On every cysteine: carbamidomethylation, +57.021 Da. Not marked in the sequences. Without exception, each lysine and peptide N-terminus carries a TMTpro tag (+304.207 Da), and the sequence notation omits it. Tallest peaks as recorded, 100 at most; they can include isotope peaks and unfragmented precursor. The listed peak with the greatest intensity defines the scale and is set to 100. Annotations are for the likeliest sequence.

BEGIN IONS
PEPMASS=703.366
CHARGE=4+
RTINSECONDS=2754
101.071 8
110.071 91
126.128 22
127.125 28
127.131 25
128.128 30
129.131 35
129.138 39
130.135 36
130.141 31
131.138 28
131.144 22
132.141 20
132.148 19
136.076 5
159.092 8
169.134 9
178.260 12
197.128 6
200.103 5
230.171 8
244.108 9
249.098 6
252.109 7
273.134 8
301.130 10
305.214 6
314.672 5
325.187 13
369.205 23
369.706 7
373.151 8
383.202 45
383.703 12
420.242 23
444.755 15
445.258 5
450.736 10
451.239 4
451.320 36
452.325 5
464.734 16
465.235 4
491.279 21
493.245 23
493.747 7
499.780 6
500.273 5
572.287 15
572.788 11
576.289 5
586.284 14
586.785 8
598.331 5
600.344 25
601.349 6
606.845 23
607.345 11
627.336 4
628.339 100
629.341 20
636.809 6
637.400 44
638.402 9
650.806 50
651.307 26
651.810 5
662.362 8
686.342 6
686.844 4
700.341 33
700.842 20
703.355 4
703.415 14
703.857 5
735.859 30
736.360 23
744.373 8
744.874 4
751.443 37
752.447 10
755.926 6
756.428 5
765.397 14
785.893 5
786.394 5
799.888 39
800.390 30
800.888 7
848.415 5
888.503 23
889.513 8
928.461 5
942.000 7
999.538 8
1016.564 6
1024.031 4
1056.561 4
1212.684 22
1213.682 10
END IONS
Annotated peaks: 451.320 y1, 637.400 y2, 751.443 y3, 888.503 y4, 444.755 y4²⁺, 1016.564 y5, 1212.684 y7, 606.845 y7²⁺, 755.926 y10²⁺, 942.000 y13²⁺, 420.242 b1, 491.279 b2, 628.339 b3, 314.672 b3²⁺, 765.397 b4, 383.202 b4²⁺, 928.461 b5, 464.734 b5²⁺, 493.245 b6²⁺, 586.284 b7²⁺, 650.806 b8²⁺, 700.341 b9²⁺, 735.859 b10²⁺, 799.888 b11²⁺, 848.415 b12²⁺, 999.538 y5-NH3, 500.273 y5-NH3²⁺, 598.331 y7-NH3²⁺, 662.362 y8-NH3²⁺, 600.344 a3, 169.134 int. PV-CO, 197.128 int. PV, 200.103 int. AQ, 244.108 int. GW, 252.109 int. HN, 273.134 int. HY-CO, 301.130 int. HY, 325.187 int. QPV, 373.151 int. GWE, 576.289 int. PVQHN, 101.071 imm. Q, 110.071 imm. H, 136.076 imm. Y, 159.092 imm. W, 305.214 cleaved tag, 126.128 reporter ion, 127.125 reporter ion, 127.131 reporter ion, 128.128 reporter ion, 129.131 reporter ion, 129.138 reporter ion, 130.135 reporter ion, 130.141 reporter ion, 131.138 reporter ion, 131.144 reporter ion, 132.141 reporter ion, 132.148 reporter ion, 383.703 b4²⁺ isotope, 445.258 y4²⁺ isotope, 452.325 y1 isotope, 465.235 b5²⁺ isotope, 493.747 b6²⁺ isotope, 586.785 b7²⁺ isotope, 601.349 a3 isotope, 607.345 y7²⁺ isotope, 629.341 b3 isotope, 638.402 y2 isotope, 651.307 b8²⁺ isotope, 651.810 b8²⁺ 2nd isotope, 700.842 b9²⁺ isotope, 736.360 b10²⁺ isotope, 752.447 y3 isotope, 756.428 y10²⁺ isotope, 800.390 b11²⁺ isotope, 800.888 b11²⁺ 2nd isotope, 889.513 y4 isotope, 1213.682 y7 isotope
ID: DAHHYGWEVAQPVQHNWK
Estimated probability: 99%
Molecular formula: C117[13C]14H186N32[15N]4O33 | Calculated mass: 2809.4334 Da | Backbone bonds with an ion: 17 of 17 | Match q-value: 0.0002 | Source protein: Thioredoxin reductase 2, mitochondrial (Txnrd2, Q9JLT4) | Protein positions: 109-126 | Taxon: Mus musculus | Residues whose order the peaks leave open: none

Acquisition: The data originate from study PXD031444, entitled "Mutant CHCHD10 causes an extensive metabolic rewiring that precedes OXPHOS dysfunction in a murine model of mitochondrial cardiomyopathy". Taxon: Mus musculus. Sample details: material: heart. Digest: trypsin. Which instrument and fragmentation? Orbitrap Fusion Lumos and HCD.